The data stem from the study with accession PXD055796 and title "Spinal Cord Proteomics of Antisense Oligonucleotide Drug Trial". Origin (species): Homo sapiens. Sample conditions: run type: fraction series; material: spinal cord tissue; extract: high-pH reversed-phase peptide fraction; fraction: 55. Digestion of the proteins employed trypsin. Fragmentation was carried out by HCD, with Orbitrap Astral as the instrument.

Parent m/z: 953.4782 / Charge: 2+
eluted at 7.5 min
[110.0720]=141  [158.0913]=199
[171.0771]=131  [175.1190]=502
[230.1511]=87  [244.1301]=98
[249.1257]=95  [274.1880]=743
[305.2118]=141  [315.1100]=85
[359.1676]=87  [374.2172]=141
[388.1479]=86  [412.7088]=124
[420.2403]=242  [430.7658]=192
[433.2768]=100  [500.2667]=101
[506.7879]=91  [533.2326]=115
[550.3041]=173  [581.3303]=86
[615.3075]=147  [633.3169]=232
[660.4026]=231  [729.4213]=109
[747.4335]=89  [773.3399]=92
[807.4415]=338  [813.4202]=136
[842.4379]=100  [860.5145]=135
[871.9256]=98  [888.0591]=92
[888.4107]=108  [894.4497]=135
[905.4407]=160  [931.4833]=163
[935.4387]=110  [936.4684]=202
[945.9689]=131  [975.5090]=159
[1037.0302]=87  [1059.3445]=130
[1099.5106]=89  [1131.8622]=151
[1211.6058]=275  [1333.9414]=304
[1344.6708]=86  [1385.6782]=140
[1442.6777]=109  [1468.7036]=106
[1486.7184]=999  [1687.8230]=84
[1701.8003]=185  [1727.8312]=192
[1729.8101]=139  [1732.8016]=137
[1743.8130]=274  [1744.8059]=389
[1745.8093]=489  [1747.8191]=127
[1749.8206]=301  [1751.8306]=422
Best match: (tmtpro)-DTSSFQEGTVFEVR - high
Share of listed intensity explained: 34% | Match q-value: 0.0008 | Species: Homo sapiens | Precursor neutral mass: 1904.942 Da | Order not shown by the fragments: G8-V10, F11-E12
Marked peaks: 158.0913 -> y1-NH3; 175.1190 -> y1; 274.1880 -> y2; 420.2403 -> b1; 550.3041 -> y4; 807.4415 -> y7; 842.4379 -> b5; 936.4684 -> y8; 1099.5106 -> b7; 1211.6058 -> y10; 1385.6782 -> y12; 1468.7036 -> y13-H2O; 1486.7184 -> y13